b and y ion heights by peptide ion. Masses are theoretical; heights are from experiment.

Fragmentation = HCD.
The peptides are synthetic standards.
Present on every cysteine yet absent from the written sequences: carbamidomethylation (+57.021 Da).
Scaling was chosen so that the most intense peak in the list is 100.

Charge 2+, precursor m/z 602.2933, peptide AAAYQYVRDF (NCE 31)
[143.081,63] b2+
[166.086,3] y1+
[214.119,50] b3+
[281.113,5] y2+
[377.182,7] b4+
[414.206,3] y6++
[437.214,29] y3+
[495.738,5] y7++
[505.241,3] b5+
[536.283,34] y4+
[668.304,3] b6+
[699.346,100] y5+
[827.405,98] y6+
[923.473,3] b8+
[990.468,62] y7+
[1038.500,2] b9+
[1061.505,43] y8+
[1132.542,4] y9+

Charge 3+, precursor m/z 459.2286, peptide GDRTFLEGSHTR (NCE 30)
[173.056,3] b2+
[175.119,20] y1+
[207.116,26] y3++
[250.632,12] y4++
[276.167,27] y2+
[279.143,30] y5++
[289.140,3] b5++
[329.157,6] b3+
[343.664,5] y6++
[345.682,3] b6++
[410.203,4] b7++
[413.226,29] y3+
[430.204,13] b4+
[500.258,22] y4+
[550.760,1] b10++
[557.279,100] y5+
[577.273,78] b5+
[602.315,3] y10++
[686.322,62] y6+
[690.357,48] b6+
[799.406,7] y7+
[819.400,16] b7+
[876.421,9] b8+
[963.453,5] b9+

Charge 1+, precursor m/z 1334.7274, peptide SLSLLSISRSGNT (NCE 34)
[201.123,71] b2+
[288.155,78] b3+
[401.239,91] b4+
[514.324,39] b5+
[601.356,39] b6+
[621.295,24] y6+
[734.379,25] y7+
[957.573,80] b9+
[1215.669,100] b12+

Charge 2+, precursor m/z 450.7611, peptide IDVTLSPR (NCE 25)
[175.119,2] y1+
[229.118,62] b2+
[272.172,6] y2+
[287.171,1] y5++
[328.187,11] b3+
[336.706,8] y6++
[359.204,29] y3+
[429.234,8] b4+
[472.288,47] y4+
[542.318,1] b5+
[573.336,100] y5+
[672.404,86] y6+
[787.431,60] y7+

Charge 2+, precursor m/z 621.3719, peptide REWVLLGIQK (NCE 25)
[147.113,52] y1+
[275.171,63] y2+
[286.151,6] b2+
[342.695,1] b5++
[388.255,10] y3+
[399.237,4] b6++
[427.748,26] b7++
[445.277,43] y4+
[472.230,4] b3+
[484.290,9] b8++
[548.319,2] b9++
[558.361,20] y5+
[571.299,21] b4+
[671.445,15] y6+
[684.383,33] b5+
[770.513,1] y7+
[797.467,53] b6+
[854.488,61] b7+
[956.593,4] y8+
[967.572,100] b8+
[1085.635,6] y9+
[1095.631,59] b9+

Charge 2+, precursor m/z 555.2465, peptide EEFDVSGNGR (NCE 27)
[175.119,1] y1+
[232.140,3] y2+
[259.092,22] b2+
[295.156,1] y6++
[346.183,3] y3+
[403.205,28] y4+
[406.161,2] b3+
[426.204,4] y8++
[490.237,100] y5+
[521.188,4] b4+
[589.305,35] y6+
[620.256,2] b5+
[704.332,36] y7+
[851.401,41] y8+

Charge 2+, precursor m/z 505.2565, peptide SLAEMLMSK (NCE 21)
[201.123,44] b2+
[234.145,4] y2+
[272.160,9] b3+
[365.185,5] y3+
[401.203,3] b4+
[405.198,5] y7++
[461.740,3] y8++
[478.269,4] y4+
[532.244,1] b5+
[609.310,10] y5+
[645.328,2] b6+
[738.352,18] y6+
[809.390,100] y7+

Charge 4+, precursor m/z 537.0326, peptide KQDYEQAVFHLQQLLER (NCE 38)
[175.119,60] y1+
[257.161,10] b2+
[304.162,28] y2+
[332.650,6] b5++
[372.188,41] b3+
[396.680,1] b6++
[417.246,72] y3+
[518.799,73] y8++
[530.330,38] y4+
[535.251,50] b4+
[592.333,32] y9++
[623.796,4] b10++
[641.867,12] y10++
[658.388,35] y5+
[664.294,38] b5+
[677.385,16] y11++
[680.338,5] b11++
[744.367,2] b12++
[786.447,78] y6+
[792.352,12] b6+
[863.389,6] b7+
[899.531,100] y7+
[1036.590,28] y8+
[1109.526,1] b9+
[1183.658,12] y9+

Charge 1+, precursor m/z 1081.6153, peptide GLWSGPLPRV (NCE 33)
[357.192,38] b3+
[371.240,100] y3+
[501.246,25] b5+
[581.377,50] y5+
[598.298,50] b6+
[638.398,75] y6+
[711.382,88] b7+
[725.430,38] y7+
[911.510,38] y8+
[964.536,100] b9+

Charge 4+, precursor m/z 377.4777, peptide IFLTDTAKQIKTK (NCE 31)
[147.113,23] y1+
[248.160,28] y2+
[261.160,18] b2+
[306.531,2] y8+++
[373.250,9] y6++
[376.255,11] y3+
[378.556,1] y10+++
[408.769,7] y7++
[454.266,2] b12+++
[459.293,29] y8++
[489.340,8] y4+
[516.806,33] y9++
[567.330,100] y10++
[617.398,15] y5+
[623.872,28] y11++
[745.493,10] y6+
[816.530,8] y7+
[917.578,6] y8+
[1032.605,3] y9+

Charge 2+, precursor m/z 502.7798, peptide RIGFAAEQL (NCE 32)
[132.102,25] y1+
[260.160,9] y2+
[270.192,2] b2+
[273.163,2] b5++
[308.682,5] b6++
[327.214,2] b3+
[373.203,4] b7++
[474.282,16] b4+
[545.319,63] b5+
[616.357,100] b6+
[745.399,88] b7+
[873.458,24] b8+